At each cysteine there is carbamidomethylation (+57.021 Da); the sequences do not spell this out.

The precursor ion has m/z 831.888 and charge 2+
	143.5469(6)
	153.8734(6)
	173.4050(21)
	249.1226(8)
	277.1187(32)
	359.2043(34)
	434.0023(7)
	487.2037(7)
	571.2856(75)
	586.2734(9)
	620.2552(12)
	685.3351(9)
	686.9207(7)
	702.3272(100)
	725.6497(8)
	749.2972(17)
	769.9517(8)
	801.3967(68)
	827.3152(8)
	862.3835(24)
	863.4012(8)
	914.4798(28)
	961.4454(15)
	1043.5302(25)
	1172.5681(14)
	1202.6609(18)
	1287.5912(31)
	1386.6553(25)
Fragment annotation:
a2 249.1226
b2 277.1187
y3 359.2043
int DEEL 487.2037
y5 571.2856
b5 620.2552
y6 702.3272
b6 749.2972
y7 801.3967
b7 862.3835
y8 914.4798
b8 961.4454
y9 1043.5302
y10 1172.5681
y11 1287.5912
y12 1386.6553
Match: FEVDEELVMPDPSR
Est. probability: 99%
Mods: none
Chemical formula: C72H111N17O26S
Intensity explained: 82%
Cleavages seen: 9 of 13
Species: Ferrimicrobium acidiphilum
Observed mass: 1661.761 Da
Order not shown by the fragments: F1-E2, P10-D11, P12-R14

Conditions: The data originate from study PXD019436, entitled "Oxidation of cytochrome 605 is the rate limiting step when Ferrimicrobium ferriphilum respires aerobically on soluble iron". Organism of origin: Ferrimicrobium acidiphilum DSM 19497. Sample conditions: strain: DSM 19497; material: cells. The enzyme used for digestion was trypsin. The peptide ions were fragmented by HCD; the mass spectrometer was Orbitrap Fusion.